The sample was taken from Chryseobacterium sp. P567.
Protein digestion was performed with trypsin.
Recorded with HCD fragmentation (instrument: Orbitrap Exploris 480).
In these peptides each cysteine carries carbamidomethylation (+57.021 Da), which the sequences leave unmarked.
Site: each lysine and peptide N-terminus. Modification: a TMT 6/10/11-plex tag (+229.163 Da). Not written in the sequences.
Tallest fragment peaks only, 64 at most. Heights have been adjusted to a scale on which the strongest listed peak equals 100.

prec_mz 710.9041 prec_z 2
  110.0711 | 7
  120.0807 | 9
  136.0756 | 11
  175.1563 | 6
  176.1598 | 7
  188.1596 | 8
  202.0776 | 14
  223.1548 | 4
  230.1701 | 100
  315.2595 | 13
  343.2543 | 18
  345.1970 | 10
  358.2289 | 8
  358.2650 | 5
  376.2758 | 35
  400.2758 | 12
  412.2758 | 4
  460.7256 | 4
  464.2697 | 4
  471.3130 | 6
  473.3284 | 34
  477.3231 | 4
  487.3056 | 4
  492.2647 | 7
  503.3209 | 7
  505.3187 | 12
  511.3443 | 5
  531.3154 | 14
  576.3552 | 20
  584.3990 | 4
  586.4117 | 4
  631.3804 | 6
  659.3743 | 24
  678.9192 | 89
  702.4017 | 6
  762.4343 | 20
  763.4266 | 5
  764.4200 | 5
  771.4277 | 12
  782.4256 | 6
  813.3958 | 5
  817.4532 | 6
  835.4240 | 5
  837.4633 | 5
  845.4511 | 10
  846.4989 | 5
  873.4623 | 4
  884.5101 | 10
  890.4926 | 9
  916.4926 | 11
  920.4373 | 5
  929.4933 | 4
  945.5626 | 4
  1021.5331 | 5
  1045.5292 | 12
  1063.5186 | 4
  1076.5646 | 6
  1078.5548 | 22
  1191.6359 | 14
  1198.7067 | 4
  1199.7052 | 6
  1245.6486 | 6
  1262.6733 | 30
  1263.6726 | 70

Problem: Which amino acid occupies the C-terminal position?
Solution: K = lysine.

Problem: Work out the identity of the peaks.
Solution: cleaved tag at 230.1701 | y1 at 376.2758 | b4 at 659.3743 | y7 at 1078.5548 | y3 at 576.3552 | y4 at 762.4343 | b1 at 343.2543 | b3 at 531.3154 | a1 at 315.2595 | b7 at 1045.5292 | b2 at 400.2758 | y2 at 505.3187 | b6 at 916.4926 | b5 at 845.4511 | y5 at 890.4926 | a3 at 503.3209 | a5 at 817.4532 | a4 at 631.3804 | y1-H2O at 358.2650 | y6 at 1021.5331 | y5-NH3 at 873.4623 | y2-H2O at 487.3056

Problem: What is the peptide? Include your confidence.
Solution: {"LGMQWAEK": 0.99}

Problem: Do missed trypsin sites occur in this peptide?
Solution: None present.

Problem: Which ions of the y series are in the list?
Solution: y1, y2, y3, y4, y5, y6 and y7.